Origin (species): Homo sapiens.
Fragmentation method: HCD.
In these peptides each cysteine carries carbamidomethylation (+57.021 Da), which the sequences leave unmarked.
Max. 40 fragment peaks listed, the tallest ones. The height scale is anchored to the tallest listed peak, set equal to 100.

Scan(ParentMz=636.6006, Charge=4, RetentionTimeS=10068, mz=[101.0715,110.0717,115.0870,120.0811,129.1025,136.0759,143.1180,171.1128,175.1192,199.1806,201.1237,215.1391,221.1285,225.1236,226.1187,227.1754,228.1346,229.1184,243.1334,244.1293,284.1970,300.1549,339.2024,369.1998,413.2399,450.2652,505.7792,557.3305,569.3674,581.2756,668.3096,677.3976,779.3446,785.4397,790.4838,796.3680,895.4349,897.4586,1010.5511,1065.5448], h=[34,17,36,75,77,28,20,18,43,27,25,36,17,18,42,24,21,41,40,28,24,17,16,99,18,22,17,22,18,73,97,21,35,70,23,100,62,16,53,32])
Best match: IDIKVTDPQLLELGLVQSPDGHR
Match probability: 0.99
Formula: C112H187N31O36 | Monoisotopic mass: 2542.3755 Da | Error: -0.9 ppm | Bond coverage: 11 of 22 | Protein match: BPI fold-containing family A member 1 (BPIFA1, Q9NP55) | Protein positions: 106-128 | Observed mass: 2542.373 Da
Fragment annotation:
101.0715,imm(Q)
110.0717,imm(H)
143.1180,int. LG-CO
171.1128,int. LG
175.1192,y1+
199.1806,int. LL-CO
201.1237,a2+
215.1391,int. LE-CO
225.1236,int. LE-H2O
226.1187,int. PQ
227.1754,int. LL
228.1346,int. VQ
229.1184,b2+
243.1334,int. LE
284.1970,int. LGL
300.1549,int. ELG
339.2024,int. PQL
369.1998,y3+
413.2399,int. LELG
505.7792,b9++
569.3674,b5+
581.2756,y5+
668.3096,y6+
779.3446,y7-NH3+
785.4397,b7+
796.3680,y7+
895.4349,y8+
1010.5511,b9+
1065.5448,y10+